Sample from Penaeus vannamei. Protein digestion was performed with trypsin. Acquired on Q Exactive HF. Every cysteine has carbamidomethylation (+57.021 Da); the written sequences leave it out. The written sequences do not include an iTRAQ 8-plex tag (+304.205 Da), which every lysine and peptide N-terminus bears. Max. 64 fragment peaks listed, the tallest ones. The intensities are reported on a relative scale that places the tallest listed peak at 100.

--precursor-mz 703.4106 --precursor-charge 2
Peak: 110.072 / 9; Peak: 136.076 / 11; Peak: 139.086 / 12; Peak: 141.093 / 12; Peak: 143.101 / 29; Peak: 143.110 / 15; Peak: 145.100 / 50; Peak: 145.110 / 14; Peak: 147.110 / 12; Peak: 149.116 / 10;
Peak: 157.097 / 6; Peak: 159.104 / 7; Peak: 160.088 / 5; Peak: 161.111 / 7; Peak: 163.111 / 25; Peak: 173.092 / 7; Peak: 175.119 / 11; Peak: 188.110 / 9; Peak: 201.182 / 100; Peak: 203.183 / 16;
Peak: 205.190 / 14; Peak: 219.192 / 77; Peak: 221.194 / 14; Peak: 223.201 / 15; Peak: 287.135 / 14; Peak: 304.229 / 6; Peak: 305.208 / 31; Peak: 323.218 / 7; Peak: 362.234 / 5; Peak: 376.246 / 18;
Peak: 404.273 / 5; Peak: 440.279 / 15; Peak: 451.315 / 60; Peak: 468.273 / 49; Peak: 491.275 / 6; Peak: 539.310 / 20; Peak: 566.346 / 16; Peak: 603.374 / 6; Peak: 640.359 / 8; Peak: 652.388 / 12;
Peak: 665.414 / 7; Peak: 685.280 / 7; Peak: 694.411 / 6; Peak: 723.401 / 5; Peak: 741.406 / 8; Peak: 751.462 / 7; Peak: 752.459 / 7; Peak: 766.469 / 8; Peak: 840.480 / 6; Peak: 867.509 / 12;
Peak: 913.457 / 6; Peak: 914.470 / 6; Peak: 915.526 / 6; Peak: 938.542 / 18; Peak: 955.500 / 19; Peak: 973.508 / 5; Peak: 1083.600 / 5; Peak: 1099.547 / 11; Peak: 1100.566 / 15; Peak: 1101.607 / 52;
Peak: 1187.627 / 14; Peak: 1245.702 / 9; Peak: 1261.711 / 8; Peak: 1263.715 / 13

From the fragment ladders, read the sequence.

The precursor is at m/z 703.4106, its charge is 2+, and its neutral mass is 1404.807 Da.

We read the y series from the C-terminus, starting from water plus a proton (19.018):
y1 451.315: +432.297 = K(+304.21)
y2 566.346: +115.031 = D
y3 665.414: +99.068 = V
y4 766.469: +101.055 = T
y5 867.509: +101.040 = T
y6 938.542: +71.033 = A
Mass difference, last y ion to MH+: 467.27 = Y with the terminal +304.21

b series read N-terminus first; origin at a proton (1.007):
b1 468.273: +467.266 = Y with the terminal +304.21
b2 539.310: +71.037 = A
b3 640.359: +101.049 = T
b4 741.406: +101.047 = T
b5 840.480: +99.074 = V
b6 955.500: +115.020 = D
Delta (MH+ - H2O - last b): 432.30 = K(+304.21)

So the match is YATTVDK, and its mass works out to 1404.807 Da.

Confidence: almost certain, 99%
Interpreted peaks: 136.08 imm(Y), 440.28 a1, 451.32 y1, 468.27 b1, 539.31 b2, 566.35 y2, 640.36 b3, 665.41 y3, 694.41 precursor-H2O(2+), 723.40 b4-H2O, 741.41 b4, 766.47 y4, 840.48 b5, 867.51 y5, 938.54 y6, 955.50 b6